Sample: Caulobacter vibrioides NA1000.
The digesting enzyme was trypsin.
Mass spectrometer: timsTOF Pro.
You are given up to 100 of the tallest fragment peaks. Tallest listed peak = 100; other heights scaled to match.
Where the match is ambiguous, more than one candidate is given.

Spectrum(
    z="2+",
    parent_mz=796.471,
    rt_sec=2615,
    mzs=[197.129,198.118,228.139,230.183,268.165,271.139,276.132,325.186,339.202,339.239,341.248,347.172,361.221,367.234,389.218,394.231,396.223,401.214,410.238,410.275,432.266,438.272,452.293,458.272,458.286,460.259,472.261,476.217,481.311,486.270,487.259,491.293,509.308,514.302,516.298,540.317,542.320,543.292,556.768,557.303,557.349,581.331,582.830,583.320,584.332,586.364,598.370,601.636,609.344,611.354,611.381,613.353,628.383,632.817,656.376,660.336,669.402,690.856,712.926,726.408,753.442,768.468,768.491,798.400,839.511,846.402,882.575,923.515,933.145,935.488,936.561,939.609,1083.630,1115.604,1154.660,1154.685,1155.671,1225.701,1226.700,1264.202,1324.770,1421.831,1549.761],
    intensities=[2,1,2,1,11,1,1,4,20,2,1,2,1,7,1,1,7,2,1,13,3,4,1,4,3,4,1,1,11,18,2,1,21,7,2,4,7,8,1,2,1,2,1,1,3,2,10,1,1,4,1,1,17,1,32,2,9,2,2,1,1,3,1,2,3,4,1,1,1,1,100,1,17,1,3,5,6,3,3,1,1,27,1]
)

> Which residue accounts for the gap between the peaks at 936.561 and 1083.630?
That is a gap of 147.069, so it matches phenylalanine (F) (residue mass 147.068).

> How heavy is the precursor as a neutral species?
With 1.00728 as the proton mass, (m/z − 1.00728) × 2 = 1590.927 Da.

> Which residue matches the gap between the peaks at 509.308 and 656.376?
Spacing 147.068 -> phenylalanine (F), residue mass 147.068.

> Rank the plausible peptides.
GLPVAAFPAVAPAALAR (99%)

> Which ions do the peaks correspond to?
PV internal (197.129) | b3 (268.165) | PVAA internal (339.202) | a4 (339.239) | b4 (367.234) | VAAF internal (389.218) | a5 (410.275) | b5 (438.272) | a6 (481.311) | PVAAF internal (486.270) | b6-H2O (491.293) | b6 (509.308) | y11²⁺ (542.320) | y6-NH3 (581.331) | PVAAFP internal (583.320) | y6 (598.370) | y13²⁺ (613.353) | a7 (628.383) | b7 (656.376) | y7 (669.402) | y8 (768.468) | y9 (839.511) | y10 (936.561) | y11 (1083.630) | y12 (1154.660) | y13 (1225.701) | y13 13C (1226.700) | y14 (1324.770) | y15 (1421.831)

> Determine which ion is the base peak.
The peak at m/z 936.561 is y10: the last 10 residues (PAVAPAALAR), charge 1+.

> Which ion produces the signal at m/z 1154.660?
That peak, m/z 1154.660, is y12: the last 12 residues (AFPAVAPAALAR), charge 1+.